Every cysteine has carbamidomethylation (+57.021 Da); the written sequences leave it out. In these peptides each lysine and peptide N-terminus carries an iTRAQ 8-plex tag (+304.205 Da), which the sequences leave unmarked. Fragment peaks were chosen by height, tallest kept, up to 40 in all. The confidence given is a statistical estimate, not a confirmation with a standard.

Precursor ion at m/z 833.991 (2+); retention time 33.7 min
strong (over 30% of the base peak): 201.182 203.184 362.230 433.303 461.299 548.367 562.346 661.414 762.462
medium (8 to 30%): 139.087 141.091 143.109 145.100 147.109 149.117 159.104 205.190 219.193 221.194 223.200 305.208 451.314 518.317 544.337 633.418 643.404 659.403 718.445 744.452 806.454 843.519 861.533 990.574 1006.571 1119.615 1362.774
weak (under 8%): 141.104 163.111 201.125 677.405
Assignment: GVTVTVEEPK [firm, 99%]
Monoisotopic mass: 1665.9763 Da
Share of listed intensity explained: 65%
Measured neutral mass: 1665.967 Da
Fragment annotation:
cleaved tag 305.21
b1 362.23
a2 433.30
y1 451.31
b2 461.30
b3-H2O 544.34
y2 548.37
b3 562.35
a4 633.42
b4-H2O 643.40
y3-H2O 659.40
b4 661.41
y3 677.41
b5-H2O 744.45
b5 762.46
y4 806.45
b6-H2O 843.52
b6 861.53
b7 990.57
y6 1006.57
b8 1119.62

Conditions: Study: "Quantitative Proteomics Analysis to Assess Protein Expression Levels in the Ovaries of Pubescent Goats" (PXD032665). The biological material was derived from Capra hircus. Sample conditions: strain: Anhui white goat; material: ovary; itraq mix: prepubertal and pubertal ovaries. The digestion used trypsin. The measurements were made on Q Exactive HF.